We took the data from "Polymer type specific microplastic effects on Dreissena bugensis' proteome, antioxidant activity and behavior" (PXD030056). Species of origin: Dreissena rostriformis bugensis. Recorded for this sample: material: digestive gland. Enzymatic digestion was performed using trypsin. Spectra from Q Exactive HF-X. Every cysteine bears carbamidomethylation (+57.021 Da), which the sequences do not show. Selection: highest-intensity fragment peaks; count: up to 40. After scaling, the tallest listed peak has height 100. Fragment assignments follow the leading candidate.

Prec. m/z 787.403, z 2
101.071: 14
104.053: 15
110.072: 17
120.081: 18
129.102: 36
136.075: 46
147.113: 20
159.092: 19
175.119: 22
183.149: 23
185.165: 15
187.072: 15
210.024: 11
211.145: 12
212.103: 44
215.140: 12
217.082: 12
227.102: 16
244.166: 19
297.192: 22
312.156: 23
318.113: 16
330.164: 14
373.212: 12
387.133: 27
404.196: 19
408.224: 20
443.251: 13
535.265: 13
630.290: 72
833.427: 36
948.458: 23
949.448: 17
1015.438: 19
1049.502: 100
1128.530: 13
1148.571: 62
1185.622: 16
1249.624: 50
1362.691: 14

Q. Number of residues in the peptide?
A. The peptide has 15 residues.

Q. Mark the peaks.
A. y9 = 1049.50, y10 = 1148.57, y11 = 1249.62, b3 = 212.10, y7 = 833.43, y8 = 948.46, y1 = 175.12, b5-H2O = 408.22, y12 = 1362.69, y4 = 535.27

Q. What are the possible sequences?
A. GGPLTVTDANLCLSR - high

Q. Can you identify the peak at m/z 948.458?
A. The ion at m/z 948.458 is y8, corresponding to the last 8 residues (DANLCLSR), charge 1+.

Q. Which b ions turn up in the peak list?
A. b3.

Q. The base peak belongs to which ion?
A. m/z 1049.502: y9, the last 9 residues (TDANLCLSR), charge 1+.